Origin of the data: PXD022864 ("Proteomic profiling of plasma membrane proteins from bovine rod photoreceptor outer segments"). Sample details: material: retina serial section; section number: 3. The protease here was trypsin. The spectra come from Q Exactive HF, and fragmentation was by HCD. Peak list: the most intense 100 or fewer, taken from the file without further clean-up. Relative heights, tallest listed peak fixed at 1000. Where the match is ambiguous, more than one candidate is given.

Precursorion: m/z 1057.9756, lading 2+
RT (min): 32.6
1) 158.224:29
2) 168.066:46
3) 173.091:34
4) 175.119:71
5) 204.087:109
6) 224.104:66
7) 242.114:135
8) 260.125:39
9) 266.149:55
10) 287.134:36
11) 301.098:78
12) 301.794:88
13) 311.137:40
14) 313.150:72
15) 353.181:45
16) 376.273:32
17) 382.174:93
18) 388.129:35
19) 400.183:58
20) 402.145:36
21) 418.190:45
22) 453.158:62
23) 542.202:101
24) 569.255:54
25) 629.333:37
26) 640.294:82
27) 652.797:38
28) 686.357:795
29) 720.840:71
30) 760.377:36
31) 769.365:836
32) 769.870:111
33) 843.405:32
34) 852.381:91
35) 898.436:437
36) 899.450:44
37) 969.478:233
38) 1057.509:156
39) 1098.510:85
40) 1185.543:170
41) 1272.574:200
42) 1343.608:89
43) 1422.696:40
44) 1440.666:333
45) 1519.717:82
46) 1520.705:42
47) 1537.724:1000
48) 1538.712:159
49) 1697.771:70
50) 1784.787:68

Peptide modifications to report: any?
Affirmative: carbamidomethylation on C6.

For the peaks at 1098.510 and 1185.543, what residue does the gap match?
The match is serine (S): gap 87.033, residue mass 87.032.

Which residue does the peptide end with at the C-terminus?
R = arginine.

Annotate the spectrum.
175.119 [y1]; 629.333 [y6]; 686.357 [y7]; 898.436 [y9]; 969.478 [y10]; 1098.510 [y11]; 1185.543 [y12]; 1272.574 [y13]; 1343.608 [y14]; 1440.666 [y15]; 720.840 [y15(2+)]; 1537.724 [y16]; 769.365 [y16(2+)]; 1697.771 [y17]; 1784.787 [y18]; 260.125 [b3]; 418.190 [b5]; 1519.717 [y16-H2O]; 242.114 [b3-H2O]; 313.150 [b4-H2O]; 400.183 [b5-H2O]; 173.091 [internal TA]; 266.149 [internal PPA]; 287.134 [internal TNA]; 353.181 [internal PPAS]; 569.255 [internal PPASSE]; 769.870 [y16(2+) 13C]

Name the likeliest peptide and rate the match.
ASTASC[Carbamidomethyl]PPASSEAPDGPTNAAR - near certain